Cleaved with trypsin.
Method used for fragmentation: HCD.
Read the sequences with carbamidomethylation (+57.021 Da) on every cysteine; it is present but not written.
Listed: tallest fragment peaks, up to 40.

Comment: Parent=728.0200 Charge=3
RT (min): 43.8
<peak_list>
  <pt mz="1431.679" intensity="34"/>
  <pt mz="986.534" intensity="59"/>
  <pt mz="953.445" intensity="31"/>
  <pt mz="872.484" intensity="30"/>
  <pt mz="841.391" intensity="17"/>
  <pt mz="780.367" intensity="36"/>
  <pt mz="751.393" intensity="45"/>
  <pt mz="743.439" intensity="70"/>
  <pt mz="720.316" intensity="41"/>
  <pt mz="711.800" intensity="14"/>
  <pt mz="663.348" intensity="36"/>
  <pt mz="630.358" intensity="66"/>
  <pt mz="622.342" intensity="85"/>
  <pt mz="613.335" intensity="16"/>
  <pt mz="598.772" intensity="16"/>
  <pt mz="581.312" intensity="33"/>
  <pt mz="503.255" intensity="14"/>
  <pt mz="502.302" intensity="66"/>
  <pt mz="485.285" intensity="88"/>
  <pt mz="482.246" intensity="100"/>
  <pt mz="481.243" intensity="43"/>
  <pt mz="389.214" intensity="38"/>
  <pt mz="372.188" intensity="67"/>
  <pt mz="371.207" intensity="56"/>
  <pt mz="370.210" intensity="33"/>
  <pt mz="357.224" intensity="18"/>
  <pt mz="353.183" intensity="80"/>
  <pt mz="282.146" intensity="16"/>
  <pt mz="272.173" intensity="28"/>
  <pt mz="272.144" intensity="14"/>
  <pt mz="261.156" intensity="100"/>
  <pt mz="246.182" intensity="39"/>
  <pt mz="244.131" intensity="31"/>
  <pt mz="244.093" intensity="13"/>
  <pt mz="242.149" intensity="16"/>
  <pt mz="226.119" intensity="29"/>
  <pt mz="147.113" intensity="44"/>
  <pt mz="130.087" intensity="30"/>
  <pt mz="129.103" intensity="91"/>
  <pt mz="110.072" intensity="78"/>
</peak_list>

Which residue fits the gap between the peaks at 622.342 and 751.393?
Subtraction gives 129.051, which matches the residue mass of glutamate (E) (129.043).

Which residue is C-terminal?
K, that is, lysine.

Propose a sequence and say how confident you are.
RVTQHESDNENEIQIQNK (almost certain)

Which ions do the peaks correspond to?
110.072  Imm-H
129.103  y1-H2O
130.087  y1-NH3
147.113  y1
242.149  int(IQ)
244.093  int(NE)
244.131  y2-NH3
261.156  y2
357.224  b3
370.210  int(QIQ)
371.207  y3-H2O
372.188  y3-NH3
389.214  y3
485.285  b4
502.302  y4
598.772  b10++
613.335  y5-NH3
622.342  b5
630.358  y5
711.800  b12-NH3++
720.316  b12++
743.439  y6
751.393  b6
872.484  y7
953.445  b8
986.534  y8
1431.679  y12

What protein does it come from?
Zinc finger MYM-type protein 4 (ZMYM4, Q5VZL5), residues 116 to 133.

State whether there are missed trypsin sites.
After R1; 1 in total.